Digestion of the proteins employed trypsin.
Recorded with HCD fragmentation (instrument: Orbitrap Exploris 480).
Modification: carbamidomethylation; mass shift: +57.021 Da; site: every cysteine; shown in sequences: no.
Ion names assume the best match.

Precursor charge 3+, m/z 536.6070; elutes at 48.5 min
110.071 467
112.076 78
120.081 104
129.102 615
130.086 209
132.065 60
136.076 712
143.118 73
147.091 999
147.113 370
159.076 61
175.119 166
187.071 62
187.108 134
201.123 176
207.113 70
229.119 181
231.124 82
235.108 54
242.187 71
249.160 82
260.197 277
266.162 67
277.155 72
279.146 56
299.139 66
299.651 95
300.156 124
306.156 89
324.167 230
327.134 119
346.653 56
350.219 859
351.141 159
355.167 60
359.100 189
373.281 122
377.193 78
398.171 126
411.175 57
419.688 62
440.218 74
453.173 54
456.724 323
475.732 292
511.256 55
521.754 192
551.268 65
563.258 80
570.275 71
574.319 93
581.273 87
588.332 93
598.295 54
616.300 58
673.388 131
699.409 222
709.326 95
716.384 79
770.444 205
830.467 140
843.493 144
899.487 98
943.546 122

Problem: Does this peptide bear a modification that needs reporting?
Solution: Nope.

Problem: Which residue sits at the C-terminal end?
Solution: K = lysine.

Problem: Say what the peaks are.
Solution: [(147.113, "y1 +K"), (260.197, "y2 +L"), (373.281, "y3 +I"), (699.409, "y5 +YY"), (770.444, "y6 +A"), (899.487, "y7 +E"), (266.162, "b2 +KH"), (581.273, "b5 +EGE"), (709.326, "b6 +Q"), (355.167, "b6^2"), (419.688, "b7^2 +E"), (129.102, "y1-18"), (130.086, "y1-17"), (242.187, "y2-18"), (377.193, "b3-18"), (563.258, "b5-18"), (346.653, "b6-17^2"), (411.175, "b7-17^2"), (398.171, "internal AYY"), (440.218, "internal YYI"), (453.173, "internal HEGE"), (511.256, "internal AYYI"), (110.071, "imm H"), (136.076, "imm Y")]

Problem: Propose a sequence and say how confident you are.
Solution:
* KHEGEQEAYYILK, probability 0.99

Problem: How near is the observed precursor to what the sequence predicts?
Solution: The expected m/z is 536.6070, making the error 0.0 ppm.

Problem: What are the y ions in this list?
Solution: y1, y2, y3, y5, y6 and y7.

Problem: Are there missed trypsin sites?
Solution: Yes, 1: after K1.